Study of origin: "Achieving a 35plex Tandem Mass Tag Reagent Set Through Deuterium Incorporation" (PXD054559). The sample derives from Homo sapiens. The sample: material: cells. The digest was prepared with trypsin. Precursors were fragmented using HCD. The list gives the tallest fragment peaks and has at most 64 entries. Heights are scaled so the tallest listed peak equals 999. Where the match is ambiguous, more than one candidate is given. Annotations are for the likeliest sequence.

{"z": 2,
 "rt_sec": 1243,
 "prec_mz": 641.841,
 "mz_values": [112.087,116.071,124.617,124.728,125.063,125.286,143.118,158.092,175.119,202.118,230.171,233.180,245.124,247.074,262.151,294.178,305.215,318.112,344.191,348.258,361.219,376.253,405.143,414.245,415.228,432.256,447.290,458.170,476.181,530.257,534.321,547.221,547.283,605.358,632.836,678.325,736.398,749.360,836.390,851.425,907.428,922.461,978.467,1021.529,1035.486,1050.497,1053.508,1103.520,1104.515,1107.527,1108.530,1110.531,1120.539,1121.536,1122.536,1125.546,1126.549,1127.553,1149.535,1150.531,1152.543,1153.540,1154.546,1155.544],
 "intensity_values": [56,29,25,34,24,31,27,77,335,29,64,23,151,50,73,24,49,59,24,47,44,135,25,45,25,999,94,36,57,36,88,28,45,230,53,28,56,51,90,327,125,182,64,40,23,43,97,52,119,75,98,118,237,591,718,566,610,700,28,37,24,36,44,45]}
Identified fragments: 175.119 = y1 +R, 262.151 = y2 +S, 361.219 = y3 +V, 432.256 = y4 +A, 547.283 = y5 +D, 678.325 = y6 +M, 749.360 = y7 +A, 836.390 = y8 +S, 907.428 = y9 +A, 376.253 = b1 +(tmtpro)-A, 447.290 = b2 +A, 534.321 = b3 +S, 605.358 = b4 +A, 736.398 = b5 +M, 851.425 = b6 +D, 922.461 = b7 +A, 1021.529 = b8 +V, 158.092 = y1-NH3, 245.124 = y2-NH3, 344.191 = y3-NH3, 414.245 = y4-H2O, 415.228 = y4-NH3, 530.257 = y5-NH3, 348.258 = a1, 632.836 = precursor-H2O 2+, 247.074 = internal-MD, 318.112 = internal-AMD, 405.143 = internal-SAMD, 112.087 = immonium R-NH3, 305.215 = whole tag
Shortlist:
1. (tmtpro)-AASAMDAVSR [99%]
Modified residues: a TMTpro tag on the N-terminus; Elemental formula: C46[13C]7H92N14[15N]2O18S; Calculated mass: 1281.6672 Da; Explained intensity: 43%; Organism: Homo sapiens; Observed mass: 1281.667 Da